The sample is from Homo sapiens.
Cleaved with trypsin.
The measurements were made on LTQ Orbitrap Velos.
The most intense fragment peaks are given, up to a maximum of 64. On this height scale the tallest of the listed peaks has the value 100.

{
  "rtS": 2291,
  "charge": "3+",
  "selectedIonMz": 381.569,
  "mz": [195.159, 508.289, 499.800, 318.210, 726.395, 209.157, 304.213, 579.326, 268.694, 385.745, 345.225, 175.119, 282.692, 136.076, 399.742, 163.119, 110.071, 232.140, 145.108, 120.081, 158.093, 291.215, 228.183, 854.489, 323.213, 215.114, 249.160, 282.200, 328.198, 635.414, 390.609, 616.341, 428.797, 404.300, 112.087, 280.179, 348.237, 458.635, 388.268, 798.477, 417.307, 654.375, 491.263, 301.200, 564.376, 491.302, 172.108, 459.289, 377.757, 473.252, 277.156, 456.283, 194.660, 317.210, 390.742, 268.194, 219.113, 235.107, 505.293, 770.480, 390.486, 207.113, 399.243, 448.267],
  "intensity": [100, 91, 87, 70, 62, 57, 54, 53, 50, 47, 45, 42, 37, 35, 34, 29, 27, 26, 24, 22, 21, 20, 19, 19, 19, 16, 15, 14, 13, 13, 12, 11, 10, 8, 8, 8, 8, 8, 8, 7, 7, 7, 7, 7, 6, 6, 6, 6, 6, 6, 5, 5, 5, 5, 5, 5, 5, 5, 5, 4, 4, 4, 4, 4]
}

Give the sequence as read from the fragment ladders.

The precursor at m/z 381.569, charge 3+, has a neutral mass of 1141.685 Da.

The y-ion series, read from the C-terminus, with a start of 19.018 (water plus a proton):
y1 175.119: +156.101 = R
y2 232.140: +57.021 = G
y3 345.225: +113.085 = L/I
y4 508.289: +163.064 = Y
y5 579.326: +71.037 = A
y6 726.395: +147.069 = F
MH+ - last y ion: 416.30 = K(+144.10) with the terminal +144.10

b fragments, read from the N-terminus, starting with one proton (1.007):
b1 417.307: +416.300 = K(+144.10) with the terminal +144.10
b2 564.376: +147.069 = F
b3 635.414: +71.038 = A
b4 798.477: +163.063 = Y
From the last b ion to the whole peptide (MH+ - H2O): 326.20 = a stretch that the mass alone does not identify

Match = [iTRAQ4plex]-K[iTRAQ4plex]FAYLGR, mass (calc.) = 1141.685 Da. The masses do not tell L from I, so that choice is not read from the ladders.

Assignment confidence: confident
Identified fragments: 112.087 R-NH3 immonium; 120.081 F immonium; 136.076 Y immonium; 145.108 intact tag; 158.093 y1-NH3; 175.119 y1; 207.113 int AY-CO; 209.157 b1^2; 215.114 y2-NH3; 219.113 int FA; 232.140 y2; 235.107 int AY; 249.160 int YL-CO; 277.156 int YL; 282.692 b2^2; 318.210 b3^2; 328.198 y3-NH3; 345.225 y3; 399.742 b4^2; 417.307 b1; 456.283 b5^2; 491.263 y4-NH3; 508.289 y4; 564.376 b2; 579.326 y5; 635.414 b3; 726.395 y6; 770.480 a4; 798.477 b4